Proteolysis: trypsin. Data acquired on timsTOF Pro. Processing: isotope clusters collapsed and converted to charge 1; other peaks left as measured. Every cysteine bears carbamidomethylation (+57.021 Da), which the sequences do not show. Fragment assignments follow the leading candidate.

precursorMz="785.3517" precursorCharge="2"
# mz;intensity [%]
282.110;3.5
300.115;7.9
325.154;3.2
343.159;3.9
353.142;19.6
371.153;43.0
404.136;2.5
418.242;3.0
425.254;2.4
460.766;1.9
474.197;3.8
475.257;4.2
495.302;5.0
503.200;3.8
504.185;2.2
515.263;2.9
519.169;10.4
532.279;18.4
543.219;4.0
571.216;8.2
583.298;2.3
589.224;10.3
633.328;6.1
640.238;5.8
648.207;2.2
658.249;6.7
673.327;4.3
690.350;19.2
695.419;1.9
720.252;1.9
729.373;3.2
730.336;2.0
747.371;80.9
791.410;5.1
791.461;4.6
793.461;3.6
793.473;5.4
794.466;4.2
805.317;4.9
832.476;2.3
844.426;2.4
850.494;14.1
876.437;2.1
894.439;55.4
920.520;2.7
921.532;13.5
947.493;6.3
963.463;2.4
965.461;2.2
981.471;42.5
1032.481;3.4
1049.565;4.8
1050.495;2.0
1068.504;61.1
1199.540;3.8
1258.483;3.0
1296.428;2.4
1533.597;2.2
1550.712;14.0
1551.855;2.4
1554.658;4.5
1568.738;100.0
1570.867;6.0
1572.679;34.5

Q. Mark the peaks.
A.
418.242	y4
475.257	y5 +G
532.279	y6 +G
633.328	y7 +T
690.350	y8 +G
747.371	y9 +G
894.439	y10 +F
981.471	y11 +S
1068.504	y12 +S
1199.540	y13 +M
300.115	b3 +(pyro)-QTS
371.153	b4 +A
589.224	b6 +MS
673.327	y8-NH3
730.336	y9-NH3
876.437	y10-H2O
963.463	y11-H2O
1050.495	y12-H2O
282.110	b3-H2O
353.142	b4-H2O
571.216	b6-H2O
658.249	b7-H2O
805.317	b8-H2O
343.159	a4

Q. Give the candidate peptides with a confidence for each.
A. (pyro)-QTSAMSSFGGTGGGSVR (99%)

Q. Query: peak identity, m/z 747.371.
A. m/z 747.371, ion y9, the last 9 residues (GGTGGGSVR), charge 1+.

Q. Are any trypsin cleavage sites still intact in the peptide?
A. None.

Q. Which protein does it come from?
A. Keratin, type I cytoskeletal 19 (Krt19, P19001), residues 8 to 24.

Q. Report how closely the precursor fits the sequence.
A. That is an error of 0.0 ppm, since the calculated m/z is 785.3517.